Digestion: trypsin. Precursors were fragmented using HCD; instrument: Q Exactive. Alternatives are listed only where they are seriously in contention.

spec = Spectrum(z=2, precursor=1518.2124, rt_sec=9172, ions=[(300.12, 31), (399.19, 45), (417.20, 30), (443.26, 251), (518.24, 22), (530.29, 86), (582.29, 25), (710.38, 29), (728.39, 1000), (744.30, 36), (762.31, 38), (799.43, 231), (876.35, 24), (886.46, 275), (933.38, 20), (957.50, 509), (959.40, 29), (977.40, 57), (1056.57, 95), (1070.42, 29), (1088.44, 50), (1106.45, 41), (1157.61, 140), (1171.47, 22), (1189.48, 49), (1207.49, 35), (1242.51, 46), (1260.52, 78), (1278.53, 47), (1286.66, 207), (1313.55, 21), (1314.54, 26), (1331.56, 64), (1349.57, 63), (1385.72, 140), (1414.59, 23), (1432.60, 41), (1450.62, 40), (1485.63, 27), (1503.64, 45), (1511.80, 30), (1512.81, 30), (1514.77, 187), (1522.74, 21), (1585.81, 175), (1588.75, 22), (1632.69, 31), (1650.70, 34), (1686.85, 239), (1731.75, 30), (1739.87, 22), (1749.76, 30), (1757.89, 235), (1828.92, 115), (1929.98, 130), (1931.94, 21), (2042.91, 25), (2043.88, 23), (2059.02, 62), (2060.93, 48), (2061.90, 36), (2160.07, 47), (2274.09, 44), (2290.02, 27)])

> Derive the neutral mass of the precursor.
Subtract 1.00728 from the m/z and multiply the result by 2: 3034.410 Da.

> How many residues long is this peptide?
Number of residues: 30.

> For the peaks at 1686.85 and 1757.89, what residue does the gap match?
Gap 71.04: alanine (A), residue mass 71.04.

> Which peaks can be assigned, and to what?
* 443.26 = y4
* 530.29 = y5 +S
* 728.39 = y7 +PT
* 799.43 = y8 +A
* 886.46 = y9 +S
* 957.50 = y10 +A
* 1056.57 = y11 +V
* 1157.61 = y12 +T
* 1286.66 = y13 +E
* 1385.72 = y14 +V
* 1514.77 = y15 +E
* 1585.81 = y16 +A
* 1686.85 = y17 +T
* 1757.89 = y18 +A
* 1828.92 = y19 +A
* 1929.98 = y20 +T
* 2059.02 = y21 +E
* 2160.07 = y22 +T
* 2274.09 = y23 +N
* 417.20 = b4
* 518.24 = b5 +T
* 762.31 = b7 +DE
* 876.35 = b8 +N
* 977.40 = b9 +T
* 1106.45 = b10 +E
* 1207.49 = b11 +T
* 1278.53 = b12 +A
* 1349.57 = b13 +A
* 1450.62 = b14 +T
* 1650.70 = b16 +AE
* 1749.76 = b17 +V
* 710.38 = y7-H2O
* 1739.87 = y18-H2O
* 300.12 = b3-H2O
* 399.19 = b4-H2O
* 744.30 = b7-H2O
* 959.40 = b9-H2O
* 1088.44 = b10-H2O
* 1189.48 = b11-H2O
* 1260.52 = b12-H2O
* 1331.56 = b13-H2O
* 1432.60 = b14-H2O
* 1503.64 = b15-H2O
* 1632.69 = b16-H2O
* 1731.75 = b17-H2O
* 2061.90 = b20-NH3
* 2290.02 = b23-H2O
* 582.29 = PTSPAQ internal

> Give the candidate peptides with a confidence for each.
DTTVTDENTETAATAEVETVASAPTSPAQK (99%)

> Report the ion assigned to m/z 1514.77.
Peak m/z 1514.77 -> y15: the last 15 residues (EVETVASAPTSPAQK), charge 1+.

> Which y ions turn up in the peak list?
y4, y5, y7, y8, y9, y10, y11, y12, y13, y14, y15, y16, y17, y18, y19, y20, y21, y22 and y23.

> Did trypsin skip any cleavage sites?
The peptide contains none.